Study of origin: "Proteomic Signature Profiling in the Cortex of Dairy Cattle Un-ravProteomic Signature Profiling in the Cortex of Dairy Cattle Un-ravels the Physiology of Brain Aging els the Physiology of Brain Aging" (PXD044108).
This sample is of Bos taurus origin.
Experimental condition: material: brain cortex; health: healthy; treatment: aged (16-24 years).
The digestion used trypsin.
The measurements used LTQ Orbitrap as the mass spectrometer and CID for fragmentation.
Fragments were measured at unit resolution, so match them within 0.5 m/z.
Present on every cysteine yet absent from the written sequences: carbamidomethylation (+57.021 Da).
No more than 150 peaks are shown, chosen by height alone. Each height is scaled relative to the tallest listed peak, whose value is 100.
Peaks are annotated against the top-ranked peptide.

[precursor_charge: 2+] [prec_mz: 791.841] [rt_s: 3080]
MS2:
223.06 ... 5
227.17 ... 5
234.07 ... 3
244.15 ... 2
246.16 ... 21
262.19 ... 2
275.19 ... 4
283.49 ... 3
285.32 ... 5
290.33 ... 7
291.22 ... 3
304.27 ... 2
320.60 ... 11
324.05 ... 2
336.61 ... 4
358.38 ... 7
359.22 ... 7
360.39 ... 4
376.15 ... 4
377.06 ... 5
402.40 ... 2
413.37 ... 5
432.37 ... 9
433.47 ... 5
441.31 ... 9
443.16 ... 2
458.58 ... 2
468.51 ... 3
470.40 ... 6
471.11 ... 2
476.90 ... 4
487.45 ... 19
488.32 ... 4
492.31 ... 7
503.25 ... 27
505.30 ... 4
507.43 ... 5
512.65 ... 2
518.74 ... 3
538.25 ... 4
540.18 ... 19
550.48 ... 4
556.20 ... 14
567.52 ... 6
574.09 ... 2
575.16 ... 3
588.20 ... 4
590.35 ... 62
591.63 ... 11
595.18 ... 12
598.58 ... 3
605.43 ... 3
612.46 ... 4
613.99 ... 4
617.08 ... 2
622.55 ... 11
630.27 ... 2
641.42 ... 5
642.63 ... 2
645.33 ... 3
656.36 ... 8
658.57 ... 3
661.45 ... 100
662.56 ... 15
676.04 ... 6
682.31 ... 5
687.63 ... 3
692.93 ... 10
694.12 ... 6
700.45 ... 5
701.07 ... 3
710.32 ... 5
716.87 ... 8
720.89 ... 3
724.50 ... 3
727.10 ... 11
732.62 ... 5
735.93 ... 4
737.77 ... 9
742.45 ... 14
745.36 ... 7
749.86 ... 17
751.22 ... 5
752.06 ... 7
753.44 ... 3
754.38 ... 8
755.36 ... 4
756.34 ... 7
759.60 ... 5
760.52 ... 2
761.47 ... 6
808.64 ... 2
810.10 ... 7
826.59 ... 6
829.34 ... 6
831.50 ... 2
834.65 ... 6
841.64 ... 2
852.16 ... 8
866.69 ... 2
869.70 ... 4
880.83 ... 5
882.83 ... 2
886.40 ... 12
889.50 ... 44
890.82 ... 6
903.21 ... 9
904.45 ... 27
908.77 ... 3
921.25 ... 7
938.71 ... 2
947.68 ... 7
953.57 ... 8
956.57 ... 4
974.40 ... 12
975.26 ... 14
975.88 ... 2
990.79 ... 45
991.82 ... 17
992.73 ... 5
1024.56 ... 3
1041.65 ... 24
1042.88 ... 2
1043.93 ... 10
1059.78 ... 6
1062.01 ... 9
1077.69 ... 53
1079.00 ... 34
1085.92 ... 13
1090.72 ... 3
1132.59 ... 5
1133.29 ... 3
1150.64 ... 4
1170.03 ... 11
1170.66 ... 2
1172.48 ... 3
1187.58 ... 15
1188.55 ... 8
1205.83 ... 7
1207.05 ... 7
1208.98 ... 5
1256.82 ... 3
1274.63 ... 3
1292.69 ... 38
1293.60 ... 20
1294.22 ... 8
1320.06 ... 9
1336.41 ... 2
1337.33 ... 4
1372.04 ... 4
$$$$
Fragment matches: y2 246.16; y4 432.37; y5 503.25; y6 590.35; y7 661.45; y9 889.50; y10 990.79; y11 1077.69; y13 1292.69; b3 377.06; b4 505.30; b11 1150.64; y12-H2O 1187.58; y13-H2O 1274.63; b5-NH3 575.16; b8-NH3 904.45; b9-H2O 974.40; b11-H2O 1132.59; a2 262.19; y7 13C 662.56; y10 13C 991.82; y12-H2O 13C 1188.55; y13 13C 1293.60
Possible sequences: {"CESQSTLDASAGEAR with an M+1 precursor": "90%"}
Formula: C60H100N20O28S
Matched intensity: 42%
Taxon: Bos taurus
Precursor neutral mass: 1581.667 Da (M+1 peak)